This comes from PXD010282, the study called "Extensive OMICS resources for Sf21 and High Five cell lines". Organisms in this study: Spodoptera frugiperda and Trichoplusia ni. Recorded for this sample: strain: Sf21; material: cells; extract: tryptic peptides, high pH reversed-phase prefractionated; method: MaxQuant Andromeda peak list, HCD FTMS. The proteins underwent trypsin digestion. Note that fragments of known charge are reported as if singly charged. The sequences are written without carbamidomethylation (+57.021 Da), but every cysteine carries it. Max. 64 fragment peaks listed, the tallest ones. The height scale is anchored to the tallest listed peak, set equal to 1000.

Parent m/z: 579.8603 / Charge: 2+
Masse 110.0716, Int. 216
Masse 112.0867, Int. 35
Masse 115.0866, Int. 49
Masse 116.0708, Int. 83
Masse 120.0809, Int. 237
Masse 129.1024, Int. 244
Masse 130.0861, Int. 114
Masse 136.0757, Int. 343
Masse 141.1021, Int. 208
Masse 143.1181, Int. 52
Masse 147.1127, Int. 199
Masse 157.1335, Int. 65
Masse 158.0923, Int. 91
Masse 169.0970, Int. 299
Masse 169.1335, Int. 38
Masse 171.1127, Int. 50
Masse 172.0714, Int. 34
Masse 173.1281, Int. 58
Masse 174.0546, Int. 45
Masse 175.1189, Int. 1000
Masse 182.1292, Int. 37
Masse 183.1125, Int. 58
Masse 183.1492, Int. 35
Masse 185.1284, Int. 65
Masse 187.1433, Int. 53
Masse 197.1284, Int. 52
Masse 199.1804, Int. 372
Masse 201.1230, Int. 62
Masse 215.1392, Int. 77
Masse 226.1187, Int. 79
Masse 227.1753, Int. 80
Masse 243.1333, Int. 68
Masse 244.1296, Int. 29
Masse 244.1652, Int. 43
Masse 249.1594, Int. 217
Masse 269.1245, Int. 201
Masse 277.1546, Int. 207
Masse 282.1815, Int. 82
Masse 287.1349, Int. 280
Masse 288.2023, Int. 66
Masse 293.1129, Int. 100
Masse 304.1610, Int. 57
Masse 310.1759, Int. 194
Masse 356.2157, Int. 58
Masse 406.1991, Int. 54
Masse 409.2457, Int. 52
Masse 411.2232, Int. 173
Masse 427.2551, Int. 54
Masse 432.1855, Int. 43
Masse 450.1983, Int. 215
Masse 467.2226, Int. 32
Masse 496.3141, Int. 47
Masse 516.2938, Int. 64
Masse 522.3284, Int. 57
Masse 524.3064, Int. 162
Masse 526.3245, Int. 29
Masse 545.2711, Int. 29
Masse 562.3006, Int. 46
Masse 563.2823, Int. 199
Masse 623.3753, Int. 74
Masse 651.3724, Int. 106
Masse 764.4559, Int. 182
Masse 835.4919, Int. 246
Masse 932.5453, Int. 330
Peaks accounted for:
147.1127,y1 +K
310.1759,y2 +Y
409.2457,y3 +V
522.3284,y4 +L
651.3724,y5 +E
764.4559,y6 +I
835.4919,y7 +A
932.5453,y8 +P
227.1753,b2 +LI
129.1024,y1-H2O
130.0861,y1-NH3
199.1804,a2
282.1815,IPA internal
356.2157,IEL internal
411.2232,PAIE internal
427.2551,AIEL internal
524.3064,PAIEL internal
623.3753,PAIELV internal
136.0757,Y immonium
Match: LIPAIELVYK (99%)
Monoisotopic mass: 1157.7060 Da; Precursor error: +0.0 ppm; Matched intensity: 38%; Bonds covered: 8 of 9; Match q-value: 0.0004; Neutral mass: 1157.706 Da